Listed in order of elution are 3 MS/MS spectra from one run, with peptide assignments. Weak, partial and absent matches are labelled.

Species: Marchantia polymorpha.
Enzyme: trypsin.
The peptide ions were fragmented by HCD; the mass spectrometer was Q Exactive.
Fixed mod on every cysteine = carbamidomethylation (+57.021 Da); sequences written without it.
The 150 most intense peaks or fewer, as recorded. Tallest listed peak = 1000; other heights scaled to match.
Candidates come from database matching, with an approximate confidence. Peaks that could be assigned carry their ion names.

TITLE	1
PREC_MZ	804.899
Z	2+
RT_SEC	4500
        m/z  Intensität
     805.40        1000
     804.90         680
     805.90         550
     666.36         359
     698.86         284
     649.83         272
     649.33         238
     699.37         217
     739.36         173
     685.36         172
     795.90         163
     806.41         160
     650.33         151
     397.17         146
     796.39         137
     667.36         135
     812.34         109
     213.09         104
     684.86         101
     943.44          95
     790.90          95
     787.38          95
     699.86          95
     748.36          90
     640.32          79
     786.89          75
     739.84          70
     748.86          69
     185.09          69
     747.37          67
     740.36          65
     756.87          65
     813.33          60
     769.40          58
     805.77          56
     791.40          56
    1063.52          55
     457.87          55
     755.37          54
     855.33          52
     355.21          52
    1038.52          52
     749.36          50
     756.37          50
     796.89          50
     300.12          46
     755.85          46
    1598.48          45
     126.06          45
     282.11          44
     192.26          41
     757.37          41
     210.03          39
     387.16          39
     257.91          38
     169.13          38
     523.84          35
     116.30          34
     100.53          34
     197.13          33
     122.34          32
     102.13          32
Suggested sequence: unknown

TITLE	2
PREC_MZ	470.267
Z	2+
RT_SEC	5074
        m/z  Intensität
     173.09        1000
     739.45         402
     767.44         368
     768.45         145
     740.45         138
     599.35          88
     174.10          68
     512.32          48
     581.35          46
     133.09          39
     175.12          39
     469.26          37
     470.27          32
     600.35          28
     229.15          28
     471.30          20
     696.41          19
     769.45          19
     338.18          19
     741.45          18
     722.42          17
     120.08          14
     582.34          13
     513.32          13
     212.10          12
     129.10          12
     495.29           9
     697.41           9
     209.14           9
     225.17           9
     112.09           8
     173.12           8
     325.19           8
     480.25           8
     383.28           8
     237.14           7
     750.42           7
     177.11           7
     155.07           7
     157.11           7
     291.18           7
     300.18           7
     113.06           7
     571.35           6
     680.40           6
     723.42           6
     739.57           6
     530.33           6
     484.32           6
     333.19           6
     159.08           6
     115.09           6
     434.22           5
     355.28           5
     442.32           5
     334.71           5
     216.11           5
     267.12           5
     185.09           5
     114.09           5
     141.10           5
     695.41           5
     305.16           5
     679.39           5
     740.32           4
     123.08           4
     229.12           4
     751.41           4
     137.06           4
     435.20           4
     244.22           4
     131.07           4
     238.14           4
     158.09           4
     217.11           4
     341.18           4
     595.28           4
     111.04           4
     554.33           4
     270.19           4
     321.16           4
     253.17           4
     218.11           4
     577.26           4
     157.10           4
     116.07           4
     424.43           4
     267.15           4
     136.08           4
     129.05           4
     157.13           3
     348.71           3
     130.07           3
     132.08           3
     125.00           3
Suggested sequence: not identified

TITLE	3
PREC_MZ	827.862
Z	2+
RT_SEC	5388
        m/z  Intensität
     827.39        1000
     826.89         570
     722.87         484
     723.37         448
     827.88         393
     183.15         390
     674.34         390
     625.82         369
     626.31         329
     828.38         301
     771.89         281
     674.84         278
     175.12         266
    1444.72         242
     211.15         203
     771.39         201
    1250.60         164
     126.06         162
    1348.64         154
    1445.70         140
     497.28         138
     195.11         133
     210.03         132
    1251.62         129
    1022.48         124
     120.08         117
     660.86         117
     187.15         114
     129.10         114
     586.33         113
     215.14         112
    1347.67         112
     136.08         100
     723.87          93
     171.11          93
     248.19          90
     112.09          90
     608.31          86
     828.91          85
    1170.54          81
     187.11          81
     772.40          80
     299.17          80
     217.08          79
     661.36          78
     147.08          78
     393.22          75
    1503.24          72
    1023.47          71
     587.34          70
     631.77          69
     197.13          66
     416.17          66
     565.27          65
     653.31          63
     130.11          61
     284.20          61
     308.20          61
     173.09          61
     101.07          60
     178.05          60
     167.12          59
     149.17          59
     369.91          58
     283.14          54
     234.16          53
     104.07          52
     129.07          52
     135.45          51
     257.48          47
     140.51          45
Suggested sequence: no peptide assigned